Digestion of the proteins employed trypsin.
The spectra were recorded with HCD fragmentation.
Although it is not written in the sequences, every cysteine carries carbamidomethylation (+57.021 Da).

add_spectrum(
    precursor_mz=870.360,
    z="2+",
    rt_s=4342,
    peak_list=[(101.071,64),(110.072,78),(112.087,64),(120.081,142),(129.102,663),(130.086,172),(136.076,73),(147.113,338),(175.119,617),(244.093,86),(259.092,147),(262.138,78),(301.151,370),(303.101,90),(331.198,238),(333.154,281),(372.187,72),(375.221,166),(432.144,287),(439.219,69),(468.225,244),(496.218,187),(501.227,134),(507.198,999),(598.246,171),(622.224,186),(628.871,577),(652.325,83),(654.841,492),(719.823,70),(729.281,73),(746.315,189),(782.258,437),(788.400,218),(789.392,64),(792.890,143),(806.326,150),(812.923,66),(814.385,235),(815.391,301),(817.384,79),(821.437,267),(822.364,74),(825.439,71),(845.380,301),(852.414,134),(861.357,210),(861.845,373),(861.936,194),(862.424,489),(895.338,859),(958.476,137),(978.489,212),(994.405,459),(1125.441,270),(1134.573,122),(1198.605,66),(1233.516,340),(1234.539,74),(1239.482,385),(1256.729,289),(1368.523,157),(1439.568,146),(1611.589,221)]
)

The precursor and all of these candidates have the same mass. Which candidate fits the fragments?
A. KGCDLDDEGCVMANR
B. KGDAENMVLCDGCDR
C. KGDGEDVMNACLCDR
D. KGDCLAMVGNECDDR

KGDAENMVLCDGCDR, candidate B.

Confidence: confident, 99%
Marked peaks:
| m/z | ion |
|---|---|
| 175.119 | y1 |
| 507.198 | y4 |
| 622.224 | y5 |
| 782.258 | y6 |
| 895.338 | y7 |
| 994.405 | y8 |
| 1125.441 | y9 |
| 1239.482 | y10 |
| 1368.523 | y11 |
| 1439.568 | y12 |
| 1611.589 | y14 |
| 806.326 | y14++ |
| 301.151 | b3 |
| 372.187 | b4 |
| 501.227 | b5 |
| 746.315 | b7 |
| 845.380 | b8 |
| 958.476 | b9 |
| 1233.516 | b11 |
| 598.246 | b6-NH3 |
| 729.281 | b7-NH3 |
| 817.384 | a8 |
| 861.357 | precursor-H2O++ |
| 861.845 | precursor-NH3++ |
| 244.093 | EN internal |
| 112.087 | immonium R-NH3 |